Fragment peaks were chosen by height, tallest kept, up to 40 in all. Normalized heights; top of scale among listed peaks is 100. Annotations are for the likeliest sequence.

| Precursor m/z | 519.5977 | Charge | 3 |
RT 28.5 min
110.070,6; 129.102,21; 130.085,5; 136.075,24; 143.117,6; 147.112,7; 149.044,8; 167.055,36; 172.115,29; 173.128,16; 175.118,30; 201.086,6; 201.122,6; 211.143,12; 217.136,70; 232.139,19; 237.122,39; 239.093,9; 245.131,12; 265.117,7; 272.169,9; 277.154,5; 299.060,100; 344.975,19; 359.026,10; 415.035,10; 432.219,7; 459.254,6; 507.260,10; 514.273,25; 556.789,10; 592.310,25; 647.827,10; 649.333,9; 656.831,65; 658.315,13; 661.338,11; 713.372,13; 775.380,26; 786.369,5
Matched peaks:
y1 +R	175.118
y2 +G	232.139
y4 +AE	432.219
y6 +PE	658.315
y7 +Q	786.369
y9++ +AR	507.260
y10++ +V	556.789
y11++ +A	592.310
y12++ +E	656.831
y13++ +I	713.372
b2 +MI	245.131
y12-H2O++	647.827
a2	217.136
Plausible peptides:
1) MIEAVARQPEAEGR 99%
Modified residues: none; Formula: C64H109N21O22S; Mass error: -4.1 ppm; Explained intensity: 38%; Bond coverage: 10 of 13; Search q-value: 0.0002; Protein match: ATP synthase subunit c (atpE, A0A0K2GHY7)

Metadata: Biological source: Nitrospira moscoviensis. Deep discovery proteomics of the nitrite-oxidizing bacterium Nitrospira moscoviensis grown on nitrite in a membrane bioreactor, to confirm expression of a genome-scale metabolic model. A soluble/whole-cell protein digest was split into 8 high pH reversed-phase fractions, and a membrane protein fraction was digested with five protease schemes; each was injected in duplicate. Conditions of this sample: run type: fraction series; strain: M-1; genome: NZ_CP011801.1; material: cells; medium: NOB mineral salts medium with nitrite; setting: membrane bioreactor, steady state; extract: soluble protein fraction, high pH reversed-phase fractionated; fraction: high pH fraction 3. Cleavage enzyme: trypsin. Run on Q Exactive.